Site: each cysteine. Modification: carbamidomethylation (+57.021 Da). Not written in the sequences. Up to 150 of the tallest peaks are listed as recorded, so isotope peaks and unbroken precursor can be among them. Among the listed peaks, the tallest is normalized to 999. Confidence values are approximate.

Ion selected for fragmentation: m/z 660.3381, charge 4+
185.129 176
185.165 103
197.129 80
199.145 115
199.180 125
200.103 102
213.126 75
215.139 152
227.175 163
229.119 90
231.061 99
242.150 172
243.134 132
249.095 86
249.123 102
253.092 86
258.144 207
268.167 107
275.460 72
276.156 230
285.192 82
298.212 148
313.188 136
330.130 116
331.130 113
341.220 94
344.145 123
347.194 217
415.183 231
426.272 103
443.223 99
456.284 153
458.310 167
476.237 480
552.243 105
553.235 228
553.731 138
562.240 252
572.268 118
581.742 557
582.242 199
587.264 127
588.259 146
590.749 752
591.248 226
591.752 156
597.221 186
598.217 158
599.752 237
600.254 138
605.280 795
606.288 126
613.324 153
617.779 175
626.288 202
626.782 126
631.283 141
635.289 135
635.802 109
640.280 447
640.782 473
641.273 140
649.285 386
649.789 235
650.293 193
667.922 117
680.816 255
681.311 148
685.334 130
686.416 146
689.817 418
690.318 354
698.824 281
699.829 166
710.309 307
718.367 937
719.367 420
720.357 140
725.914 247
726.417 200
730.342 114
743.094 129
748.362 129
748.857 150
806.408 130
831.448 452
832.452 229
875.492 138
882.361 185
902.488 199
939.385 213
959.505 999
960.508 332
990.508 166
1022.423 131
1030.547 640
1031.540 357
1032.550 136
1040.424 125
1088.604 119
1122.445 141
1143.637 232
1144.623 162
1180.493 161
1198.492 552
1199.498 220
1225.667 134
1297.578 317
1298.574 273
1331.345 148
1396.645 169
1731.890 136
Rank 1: SQDHEIGDGTTGVVVLAGALLEEAEK, firm
Elemental formula: C112H184N30O43; Monoisotopic mass: 2637.3134 Da; Error: +3.8 ppm; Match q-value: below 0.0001; Precursor neutral mass: 2637.323 Da; Order not shown by the fragments: S1-D3, H4-E5, G7-D8, T11-G12, E25-K26
Identified fragments: 276.156 -> y2; 347.194 -> y3; 476.237 -> y4; 605.280 -> y5; 718.367 -> y6; 831.448 -> y7; 902.488 -> y8; 959.505 -> y9; 1030.547 -> y10; 1143.637 -> y11; 331.130 -> b3; 597.221 -> b5; 710.309 -> b6; 882.361 -> b8; 939.385 -> b9; 1040.424 -> b10; 1198.492 -> b12; 599.752 -> b12^2; 1297.578 -> b13; 649.285 -> b13^2; 1396.645 -> b14; 698.824 -> b14^2; 748.362 -> b15^2; 258.144 -> y2-H2O; 587.264 -> y5-H2O; 588.259 -> y5-NH3; 443.223 -> y8-NH3^2; 1225.667 -> y12-NH3; 1022.423 -> b10-H2O; 562.240 -> b11-H2O^2; 1180.493 -> b12-H2O; 590.749 -> b12-H2O^2; 640.280 -> b13-H2O^2; 640.782 -> b13-NH3^2; 689.817 -> b14-H2O^2; 185.129 -> internal-LA; 199.145 -> internal-VV; 199.180 -> internal-LL-CO; 200.103 -> internal-AGA; 215.139 -> internal-EI-CO; 227.175 -> internal-LL; 242.150 -> internal-LAG; 243.134 -> internal-EI; 253.092 -> internal-DH; 298.212 -> internal-VVV; 313.188 -> internal-LAGA; 330.130 -> internal-EEA; 341.220 -> internal-VLAG; 415.183 -> internal-EIGD; 591.248 -> b12-H2O^2 13C; 591.752 -> b12-H2O^2 13C2; 600.254 -> b12^2 13C; 606.288 -> y5 13C; 649.789 -> b13^2 13C; 650.293 -> b13^2 13C2; 690.318 -> b14-H2O^2 13C; 719.367 -> y6 13C; 748.857 -> b15^2 13C; 832.452 -> y7 13C; 960.508 -> y9 13C; 1199.498 -> b12 13C; 1298.574 -> b13 13C

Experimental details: The proteins had been digested by trypsin. Peptide fragmentation: HCD.